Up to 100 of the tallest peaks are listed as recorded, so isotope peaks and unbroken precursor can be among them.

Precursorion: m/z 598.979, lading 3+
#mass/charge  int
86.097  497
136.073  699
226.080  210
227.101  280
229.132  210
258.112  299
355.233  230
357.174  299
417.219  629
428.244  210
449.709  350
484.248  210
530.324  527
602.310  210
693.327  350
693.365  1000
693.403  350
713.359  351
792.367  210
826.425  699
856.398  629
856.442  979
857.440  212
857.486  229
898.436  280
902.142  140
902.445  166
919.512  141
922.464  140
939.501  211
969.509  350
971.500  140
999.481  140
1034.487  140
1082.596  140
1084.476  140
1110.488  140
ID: LNEVEQLLYYLQNR
Estimated confidence: fairly high, 90%
Modifications: none | Elemental formula: C81H127N21O25 | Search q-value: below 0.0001 | From protein: Kinesin-associated protein 3 (KIFAP3, Q92845) | Species: Homo sapiens | Order taken from the database: L1-E3, V4-Q6, Y10-L11, Q12-R14
Annotated peaks: 86.097: imm(L/I); 136.073: imm(Y); 355.233: int. QLL; 357.174: b(3); 417.219: y(3); 693.365: y(5); 826.425: b(7); 939.501: b(8); 969.509: y(7); 1082.596: y(8)

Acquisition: Organism of origin: Homo sapiens. Tryptic peptides from 4 µg cell lysate, injected onto 2 m monolithic silica C18 capillary column (100 µm i.d.), 8 h gradient at 500 nL/min, TripleTOF 5600. Experimental condition: material: induced pluripotent stem cells; strain: 32R1-P32. Digestion protease: trypsin. What were the spectra measured on? TripleTOF 5600.